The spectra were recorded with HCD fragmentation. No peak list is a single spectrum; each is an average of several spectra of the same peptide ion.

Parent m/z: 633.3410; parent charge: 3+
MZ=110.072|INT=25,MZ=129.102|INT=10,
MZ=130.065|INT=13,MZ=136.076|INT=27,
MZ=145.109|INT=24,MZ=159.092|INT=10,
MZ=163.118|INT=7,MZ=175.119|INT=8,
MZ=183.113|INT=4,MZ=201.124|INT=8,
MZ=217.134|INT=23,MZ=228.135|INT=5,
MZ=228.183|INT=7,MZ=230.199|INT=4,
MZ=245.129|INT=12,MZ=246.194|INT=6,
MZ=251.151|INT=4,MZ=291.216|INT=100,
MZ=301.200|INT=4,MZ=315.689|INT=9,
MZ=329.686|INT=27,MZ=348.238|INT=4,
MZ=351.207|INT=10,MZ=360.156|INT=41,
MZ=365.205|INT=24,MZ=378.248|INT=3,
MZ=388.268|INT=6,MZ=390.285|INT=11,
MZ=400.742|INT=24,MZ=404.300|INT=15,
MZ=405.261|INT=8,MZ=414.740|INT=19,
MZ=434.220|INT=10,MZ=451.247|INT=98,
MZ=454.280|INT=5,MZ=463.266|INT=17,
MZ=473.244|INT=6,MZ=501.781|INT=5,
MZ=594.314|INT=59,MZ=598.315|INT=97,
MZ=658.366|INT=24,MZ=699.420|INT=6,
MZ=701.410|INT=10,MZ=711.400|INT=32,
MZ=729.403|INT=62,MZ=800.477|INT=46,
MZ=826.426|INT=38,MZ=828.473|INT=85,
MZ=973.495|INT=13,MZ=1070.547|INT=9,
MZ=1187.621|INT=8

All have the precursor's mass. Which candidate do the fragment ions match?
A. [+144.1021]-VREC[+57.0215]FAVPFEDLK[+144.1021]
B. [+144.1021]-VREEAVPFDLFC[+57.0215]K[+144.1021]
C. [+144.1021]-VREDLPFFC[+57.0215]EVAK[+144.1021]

B, namely [+144.1021]-VREEAVPFDLFC[+57.0215]K[+144.1021].

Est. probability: 99%
Labelled peaks:
mz,ion
291.216,y1
451.247,y2
598.315,y3
711.400,y4
826.426,y5
973.495,y6
1070.547,y7
658.366,b4
329.686,b4++
729.403,b5
365.205,b5++
828.473,b6
414.740,b6++
463.266,b7++
1187.621,b9
594.314,b9++
434.220,y2-NH3
701.410,a5
800.477,a6
217.134,internal-PF-CO
245.129,internal-PF
360.156,internal-PFD
473.244,internal-PFDL
145.109,tag ion